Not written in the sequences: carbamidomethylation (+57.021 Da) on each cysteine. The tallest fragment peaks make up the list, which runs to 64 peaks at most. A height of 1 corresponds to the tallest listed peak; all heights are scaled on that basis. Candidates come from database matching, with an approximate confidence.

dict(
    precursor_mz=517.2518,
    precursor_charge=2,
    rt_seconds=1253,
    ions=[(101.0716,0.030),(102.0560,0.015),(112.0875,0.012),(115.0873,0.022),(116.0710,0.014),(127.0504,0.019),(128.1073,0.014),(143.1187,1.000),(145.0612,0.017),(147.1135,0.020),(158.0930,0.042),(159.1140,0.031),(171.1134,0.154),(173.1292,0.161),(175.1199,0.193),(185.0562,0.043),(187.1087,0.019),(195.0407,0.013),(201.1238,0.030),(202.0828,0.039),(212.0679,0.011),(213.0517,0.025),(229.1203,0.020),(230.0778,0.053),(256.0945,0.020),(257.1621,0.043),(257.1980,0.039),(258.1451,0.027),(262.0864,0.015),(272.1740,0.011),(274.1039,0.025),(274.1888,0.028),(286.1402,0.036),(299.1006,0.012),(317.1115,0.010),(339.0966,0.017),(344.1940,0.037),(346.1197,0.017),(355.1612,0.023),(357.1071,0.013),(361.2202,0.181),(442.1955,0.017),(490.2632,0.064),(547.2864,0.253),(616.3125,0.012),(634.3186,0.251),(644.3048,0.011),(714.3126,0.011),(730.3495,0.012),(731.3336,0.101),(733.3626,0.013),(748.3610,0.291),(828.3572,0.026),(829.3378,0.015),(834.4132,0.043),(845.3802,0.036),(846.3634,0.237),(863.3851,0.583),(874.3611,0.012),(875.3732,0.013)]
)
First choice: GIDNSGESVR
Estimated confidence: confident, 99%
Other possibilities: none in contention
Chemical formula: C40H68N14O18
Calculated monoisotopic mass: 1032.4836 Da
Error: +5.3 ppm
Share of listed intensity explained: 86%
From protein: B3/B4 tRNA-binding domain-containing protein (HMPREF9195_01531, A0AA87TEJ6)
Location: 26-35
Residues whose order the peaks leave open: G1-I2
Identified fragments: a2 143.1187; y8 863.3851; y7 748.3610; y5 547.2864; y6 634.3186; y8-NH3 846.3634; y1 175.1199; y3 361.2202; b2 171.1134; y7-NH3 731.3336; y4 490.2632; internal DN 230.0778; y2-NH3 257.1621; y1-NH3 158.0930; internal NS 202.0828; y3-NH3 344.1940; b3 286.1402; y8-H2O 845.3802; internal SV-CO 159.1140; internal ID-CO 201.1238; y2 274.1888; a3 258.1451; internal SGE 274.1039; internal ID 229.1203; internal SGE-H2O 256.0945; internal SV 187.1087; internal SG-H2O 127.0504; internal SG 145.0612; E immonium 102.0560; internal DNS-H2O 299.1006; y6-H2O 616.3125; R-NH3 immonium 112.0875; y7-H2O 730.3495; internal DNS 317.1115

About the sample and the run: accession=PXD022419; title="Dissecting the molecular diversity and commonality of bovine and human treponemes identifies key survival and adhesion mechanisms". The protease used was trypsin. For these measurements the instrument was Q Exactive.